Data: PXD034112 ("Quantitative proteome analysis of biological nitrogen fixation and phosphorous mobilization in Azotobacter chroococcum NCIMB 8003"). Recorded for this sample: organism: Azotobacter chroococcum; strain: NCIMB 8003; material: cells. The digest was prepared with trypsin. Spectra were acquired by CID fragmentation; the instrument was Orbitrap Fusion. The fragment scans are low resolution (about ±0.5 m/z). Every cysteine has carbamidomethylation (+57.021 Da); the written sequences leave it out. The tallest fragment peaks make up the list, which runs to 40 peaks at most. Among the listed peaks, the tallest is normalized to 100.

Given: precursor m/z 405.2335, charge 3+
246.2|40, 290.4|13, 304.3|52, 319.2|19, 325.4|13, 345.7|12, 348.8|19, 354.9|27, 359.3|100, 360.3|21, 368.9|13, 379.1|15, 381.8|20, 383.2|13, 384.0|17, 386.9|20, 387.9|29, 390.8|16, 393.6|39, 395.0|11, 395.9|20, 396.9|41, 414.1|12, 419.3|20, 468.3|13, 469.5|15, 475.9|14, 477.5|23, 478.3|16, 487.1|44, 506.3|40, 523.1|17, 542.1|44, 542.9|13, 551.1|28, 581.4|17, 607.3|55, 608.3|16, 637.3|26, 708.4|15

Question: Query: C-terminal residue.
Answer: Arginine (R)

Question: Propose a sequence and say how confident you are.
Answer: IQHVETFLAR
Confidence: 99%

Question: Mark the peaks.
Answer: 359.3: y3, 607.3: y5 or b5, 304.3: y5++ or b5++, 487.1: y8++, 246.2: y2, 506.3: y4, 551.1: y9++, 354.9: b6++, 360.3: y3 isotope, 419.3: b7-H2O++, 708.4: b6, 379.1: b3, 475.9: b8-H2O++, 368.9: y6++, 345.7: b6-H2O++

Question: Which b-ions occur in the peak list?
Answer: b3 and b6.

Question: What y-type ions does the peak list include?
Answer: y2, y3, y4, y6, y8 and y9.

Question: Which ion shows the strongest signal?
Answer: m/z 359.3 is due to y3, that is, the last 3 residues (LAR), charge 1+.

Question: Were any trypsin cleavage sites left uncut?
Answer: There are none.